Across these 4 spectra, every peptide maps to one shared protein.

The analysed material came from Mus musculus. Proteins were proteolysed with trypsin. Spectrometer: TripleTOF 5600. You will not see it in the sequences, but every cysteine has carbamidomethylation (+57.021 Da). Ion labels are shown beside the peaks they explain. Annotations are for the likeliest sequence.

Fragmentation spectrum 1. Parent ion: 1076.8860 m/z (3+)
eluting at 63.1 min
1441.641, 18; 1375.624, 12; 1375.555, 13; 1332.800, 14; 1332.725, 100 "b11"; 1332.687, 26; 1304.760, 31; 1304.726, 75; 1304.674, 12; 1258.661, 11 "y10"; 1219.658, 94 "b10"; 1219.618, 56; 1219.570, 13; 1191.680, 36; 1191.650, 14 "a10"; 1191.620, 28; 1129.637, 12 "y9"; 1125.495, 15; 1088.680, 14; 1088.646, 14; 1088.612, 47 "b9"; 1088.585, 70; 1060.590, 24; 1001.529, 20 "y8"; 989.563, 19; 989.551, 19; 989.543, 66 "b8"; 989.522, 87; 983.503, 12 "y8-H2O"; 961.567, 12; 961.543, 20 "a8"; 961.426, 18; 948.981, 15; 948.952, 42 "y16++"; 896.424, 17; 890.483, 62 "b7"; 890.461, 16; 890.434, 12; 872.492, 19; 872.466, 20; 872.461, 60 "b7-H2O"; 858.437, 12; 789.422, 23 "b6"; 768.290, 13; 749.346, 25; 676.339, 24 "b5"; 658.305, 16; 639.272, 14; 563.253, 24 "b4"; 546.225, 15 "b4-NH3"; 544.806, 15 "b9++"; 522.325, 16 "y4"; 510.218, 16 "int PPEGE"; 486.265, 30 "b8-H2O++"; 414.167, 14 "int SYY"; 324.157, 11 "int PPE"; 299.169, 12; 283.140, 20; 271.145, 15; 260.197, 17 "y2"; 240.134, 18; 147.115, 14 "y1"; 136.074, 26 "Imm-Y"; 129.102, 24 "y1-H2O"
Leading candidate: NRYEILTVVMLPPEGEEEKTQSYYVIK
Certainty: 99%

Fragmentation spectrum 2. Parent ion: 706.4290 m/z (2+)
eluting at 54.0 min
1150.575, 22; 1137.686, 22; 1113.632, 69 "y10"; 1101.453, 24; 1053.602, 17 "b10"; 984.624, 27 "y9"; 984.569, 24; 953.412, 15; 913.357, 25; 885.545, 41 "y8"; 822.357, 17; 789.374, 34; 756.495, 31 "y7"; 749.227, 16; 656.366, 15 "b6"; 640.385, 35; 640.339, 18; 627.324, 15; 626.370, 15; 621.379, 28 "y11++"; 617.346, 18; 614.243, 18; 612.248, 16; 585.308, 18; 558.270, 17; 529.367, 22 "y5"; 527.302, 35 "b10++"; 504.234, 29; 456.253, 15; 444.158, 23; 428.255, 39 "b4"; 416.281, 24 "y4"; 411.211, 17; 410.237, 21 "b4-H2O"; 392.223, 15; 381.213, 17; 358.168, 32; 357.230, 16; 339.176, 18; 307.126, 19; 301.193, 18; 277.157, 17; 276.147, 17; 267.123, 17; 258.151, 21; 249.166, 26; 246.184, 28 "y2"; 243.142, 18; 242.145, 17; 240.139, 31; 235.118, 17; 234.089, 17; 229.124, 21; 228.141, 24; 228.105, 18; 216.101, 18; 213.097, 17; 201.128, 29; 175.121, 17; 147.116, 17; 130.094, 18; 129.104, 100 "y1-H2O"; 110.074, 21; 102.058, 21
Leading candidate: GLKEVEVQLGIVK
Certainty: 99%

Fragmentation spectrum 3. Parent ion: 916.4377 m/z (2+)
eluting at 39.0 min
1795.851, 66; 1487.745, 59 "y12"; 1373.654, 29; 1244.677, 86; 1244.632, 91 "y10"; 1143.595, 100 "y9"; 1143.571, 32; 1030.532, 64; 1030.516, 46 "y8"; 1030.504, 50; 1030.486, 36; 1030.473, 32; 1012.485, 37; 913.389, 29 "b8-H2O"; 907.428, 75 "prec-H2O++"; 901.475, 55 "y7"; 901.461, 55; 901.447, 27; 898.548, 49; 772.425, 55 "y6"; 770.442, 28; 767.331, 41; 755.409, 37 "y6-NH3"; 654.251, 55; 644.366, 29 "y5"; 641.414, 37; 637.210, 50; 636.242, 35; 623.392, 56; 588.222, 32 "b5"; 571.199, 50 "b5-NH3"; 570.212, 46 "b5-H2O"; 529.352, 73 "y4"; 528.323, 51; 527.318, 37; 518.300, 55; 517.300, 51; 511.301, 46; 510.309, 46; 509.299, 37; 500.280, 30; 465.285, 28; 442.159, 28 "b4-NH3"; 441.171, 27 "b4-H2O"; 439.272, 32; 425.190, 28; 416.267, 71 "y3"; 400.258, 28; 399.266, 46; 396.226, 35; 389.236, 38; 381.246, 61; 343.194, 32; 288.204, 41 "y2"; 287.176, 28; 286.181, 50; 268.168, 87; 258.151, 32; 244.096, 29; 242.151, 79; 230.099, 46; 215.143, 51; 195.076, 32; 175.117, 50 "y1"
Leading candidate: QTDNETLEEQDIQLR
Certainty: 99%

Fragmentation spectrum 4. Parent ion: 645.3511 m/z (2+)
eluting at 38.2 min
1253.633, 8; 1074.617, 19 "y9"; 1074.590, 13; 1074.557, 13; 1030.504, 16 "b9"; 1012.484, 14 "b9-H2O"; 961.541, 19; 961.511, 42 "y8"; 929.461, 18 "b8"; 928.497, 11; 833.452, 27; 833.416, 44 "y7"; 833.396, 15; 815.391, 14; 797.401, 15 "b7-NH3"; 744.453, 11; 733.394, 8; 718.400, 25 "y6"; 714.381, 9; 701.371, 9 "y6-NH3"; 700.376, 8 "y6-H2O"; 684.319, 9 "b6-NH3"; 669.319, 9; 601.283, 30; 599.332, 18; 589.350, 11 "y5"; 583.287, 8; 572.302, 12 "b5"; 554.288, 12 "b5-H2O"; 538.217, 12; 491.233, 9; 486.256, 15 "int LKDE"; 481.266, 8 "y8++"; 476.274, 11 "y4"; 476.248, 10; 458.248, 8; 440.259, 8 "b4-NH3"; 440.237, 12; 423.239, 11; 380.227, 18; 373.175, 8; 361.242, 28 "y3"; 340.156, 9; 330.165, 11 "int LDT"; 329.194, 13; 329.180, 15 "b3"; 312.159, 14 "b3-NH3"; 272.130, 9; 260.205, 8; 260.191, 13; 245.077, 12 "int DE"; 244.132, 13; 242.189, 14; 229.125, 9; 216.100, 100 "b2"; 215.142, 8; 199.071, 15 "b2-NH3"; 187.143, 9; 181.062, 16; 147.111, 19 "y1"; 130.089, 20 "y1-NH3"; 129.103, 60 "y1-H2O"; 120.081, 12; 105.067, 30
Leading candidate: SQLKDELDTLK
Certainty: 99%

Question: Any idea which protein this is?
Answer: Coiled-coil domain-containing protein 39 (Ccdc39, Q9D5Y1).

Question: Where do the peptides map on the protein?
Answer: SQLKDELDTLK (305-315), GLKEVEVQLGIVK (387-399), NRYEILTVVMLPPEGEEEKTQSYYVIK (640-666), QTDNETLEEQDIQLR (815-829).

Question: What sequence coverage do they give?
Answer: 66 of 937 residues covered (7%).